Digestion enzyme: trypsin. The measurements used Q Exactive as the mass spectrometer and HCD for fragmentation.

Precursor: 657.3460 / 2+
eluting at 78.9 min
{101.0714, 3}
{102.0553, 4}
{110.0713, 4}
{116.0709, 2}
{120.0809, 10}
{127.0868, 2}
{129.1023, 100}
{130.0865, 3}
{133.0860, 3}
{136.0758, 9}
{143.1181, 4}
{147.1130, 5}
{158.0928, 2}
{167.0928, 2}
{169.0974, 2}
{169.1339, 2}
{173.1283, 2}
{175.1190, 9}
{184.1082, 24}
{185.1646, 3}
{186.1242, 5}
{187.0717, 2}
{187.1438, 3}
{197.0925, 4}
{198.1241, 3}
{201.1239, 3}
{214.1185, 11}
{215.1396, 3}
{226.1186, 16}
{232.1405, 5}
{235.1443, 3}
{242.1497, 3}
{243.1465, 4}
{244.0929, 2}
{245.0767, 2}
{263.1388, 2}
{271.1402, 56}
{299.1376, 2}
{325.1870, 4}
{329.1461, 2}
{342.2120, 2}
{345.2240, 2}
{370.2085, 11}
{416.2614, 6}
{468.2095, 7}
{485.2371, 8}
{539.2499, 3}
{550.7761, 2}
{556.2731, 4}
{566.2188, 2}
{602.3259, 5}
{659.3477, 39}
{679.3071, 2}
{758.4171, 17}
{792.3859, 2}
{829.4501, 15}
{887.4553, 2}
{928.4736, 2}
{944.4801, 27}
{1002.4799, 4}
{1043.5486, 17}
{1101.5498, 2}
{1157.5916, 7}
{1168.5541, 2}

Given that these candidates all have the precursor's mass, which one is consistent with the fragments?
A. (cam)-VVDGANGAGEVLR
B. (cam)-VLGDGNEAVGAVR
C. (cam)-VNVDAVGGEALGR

Select C ((cam)-VNVDAVGGEALGR). b and y ions that find a matching peak: 2 for A, 3 for B and 15 for C.

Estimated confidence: very likely, 85%
Marked peaks: {"imm(E)": 102.0553, "a1": 129.1023, "y1-17": 158.0928, "y1": 175.1190, "int NV-28": 186.1242, "int DA": 187.0717, "int NV": 214.1185, "y2": 232.1405, "int ALG": 242.1497, "a2": 243.1465, "int GGE": 244.0929, "b2": 271.1402, "int NVD": 329.1461, "a3": 342.2120, "y3": 345.2240, "b3": 370.2085, "y4": 416.2614, "b4-17": 468.2095, "b4": 485.2371, "b5-17": 539.2499, "b5": 556.2731, "y6": 602.3259, "y7": 659.3477, "y8": 758.4171, "y9": 829.4501, "y10": 944.4801, "y11": 1043.5486, "y12": 1157.5916}